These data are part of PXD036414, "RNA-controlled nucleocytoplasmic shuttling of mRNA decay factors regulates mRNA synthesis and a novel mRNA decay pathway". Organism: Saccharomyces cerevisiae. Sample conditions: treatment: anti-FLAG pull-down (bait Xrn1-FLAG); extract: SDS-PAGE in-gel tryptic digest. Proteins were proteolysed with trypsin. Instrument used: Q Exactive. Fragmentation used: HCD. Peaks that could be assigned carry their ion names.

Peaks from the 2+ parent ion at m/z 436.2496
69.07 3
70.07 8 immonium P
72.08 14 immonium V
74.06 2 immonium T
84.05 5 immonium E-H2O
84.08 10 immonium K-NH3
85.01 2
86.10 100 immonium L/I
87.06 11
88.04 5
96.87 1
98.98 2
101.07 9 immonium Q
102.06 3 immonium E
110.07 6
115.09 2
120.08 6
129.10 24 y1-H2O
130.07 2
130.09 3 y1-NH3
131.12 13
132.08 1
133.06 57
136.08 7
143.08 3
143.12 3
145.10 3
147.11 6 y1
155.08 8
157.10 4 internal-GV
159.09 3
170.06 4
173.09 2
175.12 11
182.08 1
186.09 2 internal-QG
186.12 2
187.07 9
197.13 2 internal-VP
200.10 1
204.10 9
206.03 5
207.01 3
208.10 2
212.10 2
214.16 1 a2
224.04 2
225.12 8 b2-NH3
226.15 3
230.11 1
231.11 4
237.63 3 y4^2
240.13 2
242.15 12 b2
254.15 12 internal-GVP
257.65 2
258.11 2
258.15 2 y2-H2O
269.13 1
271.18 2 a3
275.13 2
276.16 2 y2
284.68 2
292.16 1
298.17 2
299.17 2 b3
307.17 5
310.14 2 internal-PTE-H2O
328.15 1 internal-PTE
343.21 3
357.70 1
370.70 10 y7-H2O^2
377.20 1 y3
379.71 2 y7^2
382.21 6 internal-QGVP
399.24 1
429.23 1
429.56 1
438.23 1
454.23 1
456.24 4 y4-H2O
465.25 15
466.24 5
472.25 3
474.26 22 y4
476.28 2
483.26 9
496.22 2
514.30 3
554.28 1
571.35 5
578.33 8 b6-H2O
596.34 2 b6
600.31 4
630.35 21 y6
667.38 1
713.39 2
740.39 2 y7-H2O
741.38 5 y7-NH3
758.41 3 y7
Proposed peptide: IQGVPTEK
Confidence: 99%
Monoisotopic mass: 870.4811 Da | Mass error: +4.1 ppm | Intensity explained: 54% | From protein: Uncharacterized protein YOL098C (YOL098C, Q12496) | Residues: 345-352 | Species: Saccharomyces cerevisiae | Measured neutral mass: 870.485 Da | Stretches of unproven order: none